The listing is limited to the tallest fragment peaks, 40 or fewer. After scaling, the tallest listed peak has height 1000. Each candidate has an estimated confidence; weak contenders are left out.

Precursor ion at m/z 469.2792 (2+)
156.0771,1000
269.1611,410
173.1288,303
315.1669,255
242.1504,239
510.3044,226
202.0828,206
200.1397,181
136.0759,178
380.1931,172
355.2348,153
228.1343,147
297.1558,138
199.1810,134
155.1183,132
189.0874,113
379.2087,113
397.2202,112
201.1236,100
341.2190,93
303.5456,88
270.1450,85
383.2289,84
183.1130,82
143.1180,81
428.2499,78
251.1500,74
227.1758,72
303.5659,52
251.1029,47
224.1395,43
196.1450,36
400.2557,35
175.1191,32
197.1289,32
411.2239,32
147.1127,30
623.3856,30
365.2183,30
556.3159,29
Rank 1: LSNLLQLH [very strong, 99%]
PTMs: none
Chemical formula: C42H72N12O12
Calculated mass: 936.5393 Da
Precursor error: +4.9 ppm
From protein: Osteomodulin (OMD, F6ZRQ3)
Location: 140-147
Taxon: Equus caballus
Precursor neutral mass: 936.544 Da
Order taken from the database: L1-S2
Peak annotations:
y(1)	156.08
y(2)	269.16
a(2)	173.13
b(3)	315.17
int LQ	242.15
y(4)	510.30
int SN	202.08
int NL-CO	200.14
y(3)-NH3	380.19
int LLQ	355.23
int NL	228.13
b(3)-H2O	297.16
int LL-CO	199.18
y(3)-H2O	379.21
y(3)	397.22
b(2)	201.12
int NLL	341.22
b(2)-H2O	183.11
b(4)	428.25
y(2)-H2O	251.15
int LL	227.18
a(4)	400.26
b(4)-NH3	411.22
y(5)	623.39

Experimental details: The sample was prepared from Equus caballus. Label-free proteomics of equine cheek tooth dentin to find protein changes with ageing and with dental disease (apical infection). Teeth came from three groups of five horses: mature adult, old (healthy, age-matched control for disease) and diseased; this dataset is the dentin part of a four-tissue study. Conditions of this sample: material: dentin. The digest was prepared with trypsin. Source instrument: Q Exactive HF.